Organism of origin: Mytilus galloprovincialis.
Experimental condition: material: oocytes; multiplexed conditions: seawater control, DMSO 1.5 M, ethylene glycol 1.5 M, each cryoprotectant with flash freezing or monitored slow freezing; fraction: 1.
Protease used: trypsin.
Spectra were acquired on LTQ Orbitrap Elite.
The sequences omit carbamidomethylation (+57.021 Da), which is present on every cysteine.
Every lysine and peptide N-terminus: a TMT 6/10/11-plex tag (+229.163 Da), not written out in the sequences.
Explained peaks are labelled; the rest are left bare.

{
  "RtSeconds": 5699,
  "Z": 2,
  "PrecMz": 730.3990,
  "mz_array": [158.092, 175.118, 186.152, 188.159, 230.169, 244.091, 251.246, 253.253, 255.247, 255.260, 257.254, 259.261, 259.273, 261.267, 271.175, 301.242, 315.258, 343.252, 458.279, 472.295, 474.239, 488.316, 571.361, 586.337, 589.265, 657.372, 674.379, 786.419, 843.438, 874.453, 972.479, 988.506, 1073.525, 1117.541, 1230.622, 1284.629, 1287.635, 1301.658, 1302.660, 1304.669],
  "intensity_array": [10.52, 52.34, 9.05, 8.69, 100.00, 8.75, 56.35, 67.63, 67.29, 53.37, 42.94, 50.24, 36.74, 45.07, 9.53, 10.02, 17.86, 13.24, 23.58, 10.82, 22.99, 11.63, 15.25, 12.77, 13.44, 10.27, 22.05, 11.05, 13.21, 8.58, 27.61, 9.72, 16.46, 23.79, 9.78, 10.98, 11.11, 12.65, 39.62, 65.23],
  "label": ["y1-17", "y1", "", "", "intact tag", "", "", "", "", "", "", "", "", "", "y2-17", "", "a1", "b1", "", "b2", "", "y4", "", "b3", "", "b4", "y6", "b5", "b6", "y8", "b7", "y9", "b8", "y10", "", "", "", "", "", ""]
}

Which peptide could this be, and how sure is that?
IENAEGETVLR (almost certain)

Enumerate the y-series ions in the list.
y1, y4, y6, y8, y9 and y10.

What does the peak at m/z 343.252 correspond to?
The ion observed at m/z 343.252 is b1. It represents the first residue (I), charge 1+.

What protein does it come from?
Phospholipid scramblase (MGAL_10B076445, A0A8B6E707), residues 166 to 176.

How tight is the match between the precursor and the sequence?
Calculated m/z: 730.4013; error: -3.2 ppm.